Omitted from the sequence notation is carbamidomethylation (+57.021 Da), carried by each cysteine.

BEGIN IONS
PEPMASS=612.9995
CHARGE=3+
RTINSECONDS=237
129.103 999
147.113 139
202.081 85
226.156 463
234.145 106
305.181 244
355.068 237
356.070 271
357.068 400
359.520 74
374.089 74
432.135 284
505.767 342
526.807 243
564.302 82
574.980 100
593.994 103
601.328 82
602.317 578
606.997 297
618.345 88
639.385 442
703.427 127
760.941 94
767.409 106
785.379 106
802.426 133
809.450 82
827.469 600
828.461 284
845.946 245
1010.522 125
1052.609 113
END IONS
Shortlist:
#1 GGSDDKPKPKPKPAEASK (99%)
Precursor error: +1.4 ppm
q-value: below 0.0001
Interpreted peaks:
147.113  y1
234.145  y2
305.181  y3
602.317  y6
827.469  y8
1052.609  y10
526.807  y10++
639.385  y12++
703.427  y13++
760.941  y14++
593.994  y17+++
202.081  b3
432.135  b5
785.379  b8
1010.522  b10
505.767  b10++
618.345  b12++
802.426  b16++
845.946  b17++
129.103  y1-H2O
809.450  y8-H2O
606.997  p-H2O+++
226.156  int KP

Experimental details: The analysed material came from Nasonia vitripennis. Enzyme used for proteolysis: trypsin. Instrument for these spectra: Q Exactive HF.